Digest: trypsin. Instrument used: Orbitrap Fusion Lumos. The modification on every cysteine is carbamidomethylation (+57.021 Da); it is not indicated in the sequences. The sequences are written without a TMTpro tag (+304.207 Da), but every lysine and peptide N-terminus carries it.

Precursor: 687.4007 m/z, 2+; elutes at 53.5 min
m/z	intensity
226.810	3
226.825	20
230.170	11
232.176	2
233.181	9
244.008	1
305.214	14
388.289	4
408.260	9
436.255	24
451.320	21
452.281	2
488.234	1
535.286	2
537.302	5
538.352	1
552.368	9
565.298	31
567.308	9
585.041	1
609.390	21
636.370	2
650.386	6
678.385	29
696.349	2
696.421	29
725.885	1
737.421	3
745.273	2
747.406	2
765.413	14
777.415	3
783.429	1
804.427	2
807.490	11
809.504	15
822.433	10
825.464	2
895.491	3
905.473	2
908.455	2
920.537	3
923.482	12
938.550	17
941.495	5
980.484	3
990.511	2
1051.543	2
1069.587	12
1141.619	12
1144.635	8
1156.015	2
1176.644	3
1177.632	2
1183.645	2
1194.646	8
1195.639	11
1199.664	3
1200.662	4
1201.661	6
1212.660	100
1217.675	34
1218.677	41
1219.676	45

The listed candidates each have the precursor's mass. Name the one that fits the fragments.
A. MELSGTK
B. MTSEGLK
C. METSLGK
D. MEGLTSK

Best fit: A

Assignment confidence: 0.99
Identified fragments: 451.320 y1, 552.368 y2, 609.390 y3, 696.421 y4, 809.504 y5, 938.550 y6, 436.255 b1, 565.298 b2, 678.385 b3, 765.413 b4, 822.433 b5, 923.482 b6, 920.537 y6-H2O, 747.406 b4-H2O, 804.427 b5-H2O, 905.473 b6-H2O, 408.260 a1, 537.302 a2, 650.386 a3, 737.421 a4, 895.491 a6, 305.214 tag ion